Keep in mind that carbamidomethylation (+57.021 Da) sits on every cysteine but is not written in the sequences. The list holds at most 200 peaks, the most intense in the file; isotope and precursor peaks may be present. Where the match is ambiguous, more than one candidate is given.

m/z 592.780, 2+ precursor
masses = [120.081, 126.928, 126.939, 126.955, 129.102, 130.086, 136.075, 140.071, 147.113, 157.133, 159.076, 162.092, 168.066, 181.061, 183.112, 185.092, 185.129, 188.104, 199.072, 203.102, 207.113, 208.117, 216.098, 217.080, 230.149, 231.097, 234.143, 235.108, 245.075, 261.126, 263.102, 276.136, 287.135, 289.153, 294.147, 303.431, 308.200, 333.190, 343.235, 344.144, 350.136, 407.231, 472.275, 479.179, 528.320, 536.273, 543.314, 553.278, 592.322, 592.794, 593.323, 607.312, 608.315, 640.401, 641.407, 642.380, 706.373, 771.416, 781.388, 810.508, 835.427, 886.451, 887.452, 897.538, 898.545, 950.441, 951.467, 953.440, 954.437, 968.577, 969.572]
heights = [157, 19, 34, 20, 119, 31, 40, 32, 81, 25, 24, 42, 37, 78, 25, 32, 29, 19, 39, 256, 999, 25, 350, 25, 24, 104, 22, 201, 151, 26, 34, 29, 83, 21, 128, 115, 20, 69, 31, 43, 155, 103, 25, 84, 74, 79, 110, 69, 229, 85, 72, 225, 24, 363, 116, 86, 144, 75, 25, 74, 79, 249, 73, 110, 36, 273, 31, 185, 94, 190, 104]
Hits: {"SFDEVAEIM[Oxidation]K": "firm, 99%"}
Calculated mass: 1183.5431 Da | Matched intensity: 52% | Cleavages seen: 8 of 9 | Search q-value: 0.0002 | Stretches of unproven order: S1-F2
Assigned peaks:
- 120.081: Imm-F
- 129.102: y1-H2O
- 130.086: y1-NH3
- 147.113: y1
- 207.113: a2
- 208.117: a2 iso1
- 217.080: int DE-CO
- 230.149: y2-CH4SO
- 235.108: b2
- 245.075: int DE
- 261.126: int IM[Oxidation]
- 263.102: int FD
- 276.136: y2-H2O
- 294.147: y2
- 343.235: y3-CH4SO
- 344.144: int DEV
- 350.136: b3
- 407.231: y3
- 472.275: y4-CH4SO
- 479.179: b4
- 536.273: y4
- 543.314: y5-CH4SO
- 607.312: y5
- 608.315: y5 iso1
- 642.380: y6-CH4SO
- 706.373: y6
- 835.427: y7
- 886.451: y8-CH4SO
- 887.452: y8-CH4SO iso1
- 950.441: y8

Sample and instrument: Digested with trypsin. MS2 fragmentation method: HCD.